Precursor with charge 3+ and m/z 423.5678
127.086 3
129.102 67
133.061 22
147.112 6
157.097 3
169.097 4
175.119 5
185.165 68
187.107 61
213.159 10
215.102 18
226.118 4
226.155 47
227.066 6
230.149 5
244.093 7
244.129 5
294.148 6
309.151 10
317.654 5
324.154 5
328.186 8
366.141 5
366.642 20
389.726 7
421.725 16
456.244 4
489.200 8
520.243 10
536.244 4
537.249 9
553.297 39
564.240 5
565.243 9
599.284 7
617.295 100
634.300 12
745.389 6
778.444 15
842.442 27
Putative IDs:
* LVDVPKPPEM[Oxidation]K, probability 99%
PTMs: oxidation on M10 | Calculated monoisotopic mass: 1267.6846 Da | Precursor mass error: -2.4 ppm | Cleavages seen: 8 of 10 | Taxon: Marchantia polymorpha | Precursor neutral mass: 1267.682 Da
Annotation:
| m/z | ion |
|---|---|
| 617.30 | y5 |
| 185.17 | a2 |
| 129.10 | y1-H2O |
| 187.11 | VD-CO internal |
| 226.16 | PK internal |
| 553.30 | y5-CH4SO |
| 842.44 | y7 |
| 215.10 | VD internal |
| 421.73 | y7++ |
| 778.44 | y7-CH4SO |
| 213.16 | b2 |
| 309.15 | y5++ |
| 520.24 | y4 |
| 328.19 | b3 |
| 599.28 | y5-H2O |
| 389.73 | y7-CH4SO++ |
| 294.15 | y2 |
| 147.11 | y1 |
| 745.39 | y6 |
| 230.15 | y2-CH4SO |
| 324.15 | PPE internal |
| 456.24 | y4-CH4SO |

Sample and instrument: The sample under study is from Marchantia polymorpha. Enzyme: trypsin. MS2 spectra: HCD, acquired on Orbitrap Exploris 480.